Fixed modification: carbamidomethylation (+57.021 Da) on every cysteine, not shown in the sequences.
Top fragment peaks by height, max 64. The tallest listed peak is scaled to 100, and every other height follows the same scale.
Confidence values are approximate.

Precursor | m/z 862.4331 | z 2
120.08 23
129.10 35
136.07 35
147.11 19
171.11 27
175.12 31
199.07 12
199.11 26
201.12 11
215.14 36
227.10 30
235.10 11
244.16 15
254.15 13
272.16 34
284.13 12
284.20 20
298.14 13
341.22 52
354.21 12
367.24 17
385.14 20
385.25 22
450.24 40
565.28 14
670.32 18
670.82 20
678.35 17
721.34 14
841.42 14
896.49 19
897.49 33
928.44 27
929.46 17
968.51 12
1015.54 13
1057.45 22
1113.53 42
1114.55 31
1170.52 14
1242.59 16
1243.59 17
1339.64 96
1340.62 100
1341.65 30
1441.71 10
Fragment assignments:
  1339.64 y11
  1113.53 y9
  450.24 y3
  136.07 imm. Y
  272.16 int. GIT
  175.12 y1
  928.44 y7
  171.11 b2
  120.08 imm. F
  385.25 b4
  670.82 y11++ M+1
  284.20 b3
  670.32 y11++
  678.35 y5
  1243.59 y10 M+1
  367.24 b4-H2O
  1242.59 y10
  565.28 y4
  841.42 y6
  254.15 int. GIT-H2O
  284.13 int. PEG
Potential peptides:
1. LGITPEGQSYLDQFR | 0.99
Theoretical neutral mass: 1722.8577 Da
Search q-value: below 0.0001
Source protein: WASH complex subunit 4 (Washc4, A0ABK0LHS6)
Taxon: Rattus norvegicus
Observed mass: 1722.852 Da
Order taken from the database: L1-G2, G7-Q8, Q13-F14

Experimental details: The sample was prepared from Rattus norvegicus. Protein cleavage by trypsin. Instrument of acquisition: Q Exactive.